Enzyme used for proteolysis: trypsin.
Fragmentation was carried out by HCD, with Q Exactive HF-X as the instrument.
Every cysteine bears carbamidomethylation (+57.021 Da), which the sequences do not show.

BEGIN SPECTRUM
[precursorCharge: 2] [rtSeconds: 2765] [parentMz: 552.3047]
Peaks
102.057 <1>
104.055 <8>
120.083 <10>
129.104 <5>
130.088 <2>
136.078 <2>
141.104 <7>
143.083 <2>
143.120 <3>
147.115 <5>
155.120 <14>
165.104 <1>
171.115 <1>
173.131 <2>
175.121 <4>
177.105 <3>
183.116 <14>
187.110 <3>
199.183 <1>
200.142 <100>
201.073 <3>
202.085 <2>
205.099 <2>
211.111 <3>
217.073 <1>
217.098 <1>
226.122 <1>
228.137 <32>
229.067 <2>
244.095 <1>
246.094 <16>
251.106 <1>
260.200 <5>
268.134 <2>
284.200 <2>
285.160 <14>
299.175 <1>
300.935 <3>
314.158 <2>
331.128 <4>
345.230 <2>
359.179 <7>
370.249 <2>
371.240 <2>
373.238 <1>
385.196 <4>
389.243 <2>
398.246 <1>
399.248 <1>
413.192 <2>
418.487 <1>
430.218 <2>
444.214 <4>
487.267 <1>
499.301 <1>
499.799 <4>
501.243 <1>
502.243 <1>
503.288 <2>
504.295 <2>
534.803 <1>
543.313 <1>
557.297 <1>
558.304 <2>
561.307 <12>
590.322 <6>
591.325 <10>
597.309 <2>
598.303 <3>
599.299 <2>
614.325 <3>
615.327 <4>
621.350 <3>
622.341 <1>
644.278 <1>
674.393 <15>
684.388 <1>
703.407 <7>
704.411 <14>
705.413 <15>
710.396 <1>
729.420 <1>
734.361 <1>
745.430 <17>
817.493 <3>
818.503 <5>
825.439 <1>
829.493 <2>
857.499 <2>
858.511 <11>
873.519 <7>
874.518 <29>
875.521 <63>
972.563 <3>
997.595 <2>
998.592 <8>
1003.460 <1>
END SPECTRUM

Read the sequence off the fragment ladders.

The neutral mass of the precursor (m/z 552.3047, 2+) is 1102.595 Da.

Beginning at water plus a proton (19.018), read the y ions from the C-terminus:
y1 175.121: +156.103 = R
y3 345.230: +170.109 = a gap that may be A + V, or G + L/I (this step gives no order)
y5 561.307: +216.077 = a gap that may be D + T, or E + S (this step gives no order)
y6 674.393: +113.086 = L/I
y7 745.430: +71.037 = A
y8 858.511: +113.081 = L/I
y9 972.563: +114.052 = N
From the final y ion to the full peptide (MH+): 131.04 = M

Series: b; read from: N-terminus; start: a proton (1.007):
b2 246.094: +245.087 = a gap that may be M + N (this step gives no order)
b3 359.179: +113.085 = L/I
b4 430.218: +71.039 = A

These steps get as far as MNLAL<gap 216.077><gap 170.109>R, leaving the gaps open. Leu and Ile weigh the same, so both are written L.

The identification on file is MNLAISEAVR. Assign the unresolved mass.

Gap 216.077 -> SE (216.075)
Gap 170.109 -> AV (170.106)
Its calculated mass is 1102.580 Da, and the precursor gives 1102.595.

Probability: 99%
Annotation: imm(E) at 102.057, imm(M) at 104.055, y1 at 175.121, b2-17 at 229.067, b2 at 246.094, y3 at 345.230, b3 at 359.179, b4-17 at 413.192, b4 at 430.218, y5 at 561.307, y6 at 674.393, y7 at 745.430, y8 at 858.511, y9 at 972.563
Looks chimeric with: NIGIISNEIK (2+), giving y1 at 147.115, b2 at 228.137, y2 at 260.200, b3 at 285.160, y3 at 389.243, b4 at 398.246, y4 at 503.288, y5 at 590.322, y6 at 703.407, y8 at 873.519